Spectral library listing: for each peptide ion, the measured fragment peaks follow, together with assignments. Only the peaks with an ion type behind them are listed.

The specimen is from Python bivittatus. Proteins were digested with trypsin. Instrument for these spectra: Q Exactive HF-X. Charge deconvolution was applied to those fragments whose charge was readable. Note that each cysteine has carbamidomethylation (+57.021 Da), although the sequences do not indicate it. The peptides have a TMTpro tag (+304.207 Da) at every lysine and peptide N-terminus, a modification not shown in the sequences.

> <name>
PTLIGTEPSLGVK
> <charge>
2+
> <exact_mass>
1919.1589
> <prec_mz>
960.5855
305.21; 597 (whole tag)
451.32; 999 (y1)
475.32; 71 (a2)
503.31; 256 (b2)
550.39; 103 (y2)
588.40; 157 (a3)
598.39; 63 (b3-18)
607.41; 298 (y3)
616.40; 478 (b3)
701.49; 110 (a4)
720.50; 73 (y4)
729.48; 449 (b4)
786.51; 155 (b5)
887.55; 155 (b6)
904.58; 687 (y6)
952.08; 92 (parent-17^2+)
998.59; 60 (b7-18)
999.58; 61 (b7-18 13C)
1016.60; 423 (b7)
1033.62; 51 (y7)
1191.69; 381 (y9)
1304.78; 171 (y10)
1469.86; 113 (b12)
Confidence: very high, 99%

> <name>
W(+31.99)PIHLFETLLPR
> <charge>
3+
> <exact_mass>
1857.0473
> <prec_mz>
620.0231
110.07; 999 (imm. H)
112.09; 17 (imm. R-17)
120.08; 36 (imm. F)
158.09; 18 (y1-17)
175.12; 55 (y1)
223.16; 75 (internal-IH-28)
233.17; 28 (internal-LF-28)
251.15; 94 (internal-IH)
255.15; 146 (y2-17)
261.16; 18 (internal-LF)
272.17; 124 (y2)
277.12; 20 (internal-FE)
305.21; 22 (whole tag)
348.20; 17 (internal-PIH)
360.16; 22 (internal-FET-18)
368.23; 22 (y3-17)
378.17; 37 (internal-FET)
385.26; 46 (y3)
491.25; 30 (internal-LFET)
492.29; 38 (b5^2+)
495.29; 51 (a1)
498.34; 46 (y4)
523.28; 563 (b1)
599.39; 213 (y5)
705.43; 377 (a3)
710.42; 29 (y6-18)
728.43; 223 (y6)
733.42; 762 (b3)
842.48; 284 (a4)
870.48; 370 (b4)
875.50; 314 (y7)
970.57; 17 (y8-18)
988.58; 210 (y8)
1102.64; 22 (a6)
1125.64; 259 (y9)
1130.63; 30 (b6)
1238.72; 21 (y10)
1259.67; 64 (b7)
1335.78; 153 (y11)
1360.72; 32 (b8)
Confidence: high, 90%